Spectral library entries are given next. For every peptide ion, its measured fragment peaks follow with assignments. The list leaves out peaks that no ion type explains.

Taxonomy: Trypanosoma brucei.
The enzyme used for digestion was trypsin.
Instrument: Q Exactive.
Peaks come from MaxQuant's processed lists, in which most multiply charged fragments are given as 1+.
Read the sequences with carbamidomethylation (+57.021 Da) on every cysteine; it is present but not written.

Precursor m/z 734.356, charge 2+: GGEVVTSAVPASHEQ
102.056 4 imm. E
110.072 4 imm. H
115.051 9 b2
183.113 3 internal-VT-H2O
187.072 1 internal-GE
201.124 5 internal-VT
216.098 13 a3
225.099 3 internal-SH
229.119 6 internal-EV
244.093 31 b3
258.108 2 y2-H2O
267.108 2 internal-HE
286.140 6 internal-GEV
315.167 12 a4
325.150 3 b4-H2O
343.161 34 b4
359.193 3 internal-VTSA
393.188 6 internal-PASH
413.179 14 y3
414.235 7 a5
442.230 8 b5
500.212 12 y4
522.229 13 internal-PASHE
650.289 4 y6-H2O
668.300 100 y6
683.335 3 b8-H2O
701.346 3 b8
767.369 16 y7
838.404 9 y8
925.436 17 y9
1026.483 30 y10
1125.556 13 y11
ID confidence: 99%